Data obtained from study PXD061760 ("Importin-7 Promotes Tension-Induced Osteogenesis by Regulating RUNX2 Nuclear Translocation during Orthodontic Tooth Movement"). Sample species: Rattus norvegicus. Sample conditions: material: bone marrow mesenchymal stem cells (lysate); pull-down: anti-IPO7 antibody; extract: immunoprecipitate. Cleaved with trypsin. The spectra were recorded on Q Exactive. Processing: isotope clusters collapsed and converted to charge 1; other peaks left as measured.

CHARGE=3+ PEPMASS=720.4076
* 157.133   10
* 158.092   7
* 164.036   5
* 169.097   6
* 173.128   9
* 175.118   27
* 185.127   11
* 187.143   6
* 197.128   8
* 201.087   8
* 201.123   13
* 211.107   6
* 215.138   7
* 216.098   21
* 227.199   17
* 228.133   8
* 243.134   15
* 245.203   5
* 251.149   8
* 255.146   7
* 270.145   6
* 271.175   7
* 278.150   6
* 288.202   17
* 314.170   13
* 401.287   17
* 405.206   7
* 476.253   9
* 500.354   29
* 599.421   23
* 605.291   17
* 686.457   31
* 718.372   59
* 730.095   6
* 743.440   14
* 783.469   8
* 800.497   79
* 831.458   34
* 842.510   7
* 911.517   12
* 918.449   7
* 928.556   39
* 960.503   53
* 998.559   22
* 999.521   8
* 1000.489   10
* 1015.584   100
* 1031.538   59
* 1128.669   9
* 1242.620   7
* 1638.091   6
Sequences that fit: {"KFEAEILEAISQNSVVIIR": "99%"}
Chemical formula: C97H163N25O30 | Calculated mass: 2158.1998 Da | Error: +0.6 ppm | Share of listed intensity explained: 81% | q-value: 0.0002 | Protein match: ATP-dependent RNA helicase A (Dhx9, A0A8I6ABZ7) | Location: 395-413 | Taxon: Rattus norvegicus | Observed mass: 2158.201 Da | Residues the ladder does not order: K1-A4
Ions assigned: internal AI-CO at 157.133; y1-NH3 at 158.092; internal IS-CO at 173.128; y1 at 175.118; internal AI at 185.127; internal EA at 201.087; internal IS at 201.123; internal EI-CO at 215.138; internal SQ at 216.098; internal EI at 243.134; y2-NH3 at 271.175; y2 at 288.202; internal AEI at 314.170; y3 at 401.287; b4 at 476.253; y4 at 500.354; y5 at 599.421; b5 at 605.291; y6 at 686.457; b6 at 718.372; y7-NH3 at 783.469; y7 at 800.497; b7 at 831.458; y8 at 928.556; b8 at 960.503; y9-NH3 at 998.559; y9 at 1015.584; b9 at 1031.538; y10 at 1128.669